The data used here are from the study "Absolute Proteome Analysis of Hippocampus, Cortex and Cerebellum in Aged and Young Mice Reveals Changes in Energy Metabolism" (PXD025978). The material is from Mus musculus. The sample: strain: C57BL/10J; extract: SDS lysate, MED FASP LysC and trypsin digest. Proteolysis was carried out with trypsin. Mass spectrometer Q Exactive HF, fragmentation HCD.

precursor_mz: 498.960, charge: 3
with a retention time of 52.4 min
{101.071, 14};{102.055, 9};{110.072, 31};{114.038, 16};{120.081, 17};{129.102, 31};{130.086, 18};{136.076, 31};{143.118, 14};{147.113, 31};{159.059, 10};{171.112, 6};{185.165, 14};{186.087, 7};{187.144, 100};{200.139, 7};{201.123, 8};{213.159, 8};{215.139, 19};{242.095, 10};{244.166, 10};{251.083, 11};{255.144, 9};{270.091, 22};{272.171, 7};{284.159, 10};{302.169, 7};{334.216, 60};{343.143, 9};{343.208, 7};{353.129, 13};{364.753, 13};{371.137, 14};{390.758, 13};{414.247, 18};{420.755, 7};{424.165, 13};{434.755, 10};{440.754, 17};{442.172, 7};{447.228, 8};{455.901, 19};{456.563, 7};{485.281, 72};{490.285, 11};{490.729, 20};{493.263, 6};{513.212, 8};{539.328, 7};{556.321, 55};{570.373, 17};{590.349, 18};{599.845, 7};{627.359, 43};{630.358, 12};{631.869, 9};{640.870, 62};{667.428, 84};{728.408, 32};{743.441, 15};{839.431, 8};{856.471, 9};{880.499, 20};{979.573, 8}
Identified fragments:
187.144 a2
640.870 y11++
110.072 H immonium
147.113 y1
129.102 y1-H2O
880.499 y7
215.139 b2
590.349 y10++
130.086 y1-NH3
440.754 y7++
743.441 y6
630.358 y5
490.285 y8++
244.166 y2
284.159 int(LTS-H2O)
102.055 E immonium
631.869 y11-H2O++
979.573 y8
302.169 int(LTS)
Top hit: TLTSIVHLERTPK
Conf.: firm, 99%
Mods: none | Formula: C66H115N19O20 | Calculated monoisotopic mass: 1493.8566 Da | Backbone bonds with an ion: 8 of 12 | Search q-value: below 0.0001 | Protein's organism: Mus musculus